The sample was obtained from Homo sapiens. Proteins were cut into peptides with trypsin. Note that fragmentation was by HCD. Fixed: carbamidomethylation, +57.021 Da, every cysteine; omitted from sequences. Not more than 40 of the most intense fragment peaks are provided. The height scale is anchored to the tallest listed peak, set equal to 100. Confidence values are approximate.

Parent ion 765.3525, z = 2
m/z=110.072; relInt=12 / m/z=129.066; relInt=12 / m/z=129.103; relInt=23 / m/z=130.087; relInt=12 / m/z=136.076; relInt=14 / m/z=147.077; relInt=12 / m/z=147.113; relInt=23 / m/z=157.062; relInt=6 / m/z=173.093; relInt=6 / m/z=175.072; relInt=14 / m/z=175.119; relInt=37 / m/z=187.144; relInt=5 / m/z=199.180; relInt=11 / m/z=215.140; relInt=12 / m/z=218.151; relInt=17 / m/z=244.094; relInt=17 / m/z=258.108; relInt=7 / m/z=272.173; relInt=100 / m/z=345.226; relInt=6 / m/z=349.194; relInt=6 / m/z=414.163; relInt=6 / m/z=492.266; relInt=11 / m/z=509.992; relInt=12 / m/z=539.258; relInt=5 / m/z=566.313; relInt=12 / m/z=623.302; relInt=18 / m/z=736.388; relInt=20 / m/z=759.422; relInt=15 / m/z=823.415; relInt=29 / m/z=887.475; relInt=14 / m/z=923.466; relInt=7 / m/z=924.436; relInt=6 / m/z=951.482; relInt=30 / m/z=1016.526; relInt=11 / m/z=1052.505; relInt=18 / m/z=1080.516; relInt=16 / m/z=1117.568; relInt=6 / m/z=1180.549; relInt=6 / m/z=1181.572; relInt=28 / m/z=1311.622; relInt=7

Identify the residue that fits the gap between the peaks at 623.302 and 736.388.
Difference 113.086, in line with leucine or isoleucine (L/I) (residue mass 113.084).

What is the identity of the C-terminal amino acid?
Arginine (R)

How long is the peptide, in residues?
The peptide is 14 residues long.

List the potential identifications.
1) SSSSTEQSLMM[Oxidation]GLR - 90%
2) SSSSTEQSLM[Oxidation]MGLR - 5%
These differ only in where the modification sits.

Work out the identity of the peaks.
175.119,y1
951.482,y8
823.415,y7
1181.572,y10
736.388,y6
623.302,y5
244.094,b3-H2O
1080.516,y9
759.422,y7-CH4SO
887.475,y8-CH4SO
175.072,b2
147.077,a2
492.266,y4
1016.526,y9-CH4SO
157.062,b2-H2O
345.226,y3
1117.568,y10-CH4SO

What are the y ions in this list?
y1, y3, y4, y5, y6, y7, y8, y9 and y10.

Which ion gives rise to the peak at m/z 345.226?
m/z 345.226 is labelled y3, which refers to the last 3 residues (GLR), charge 1+.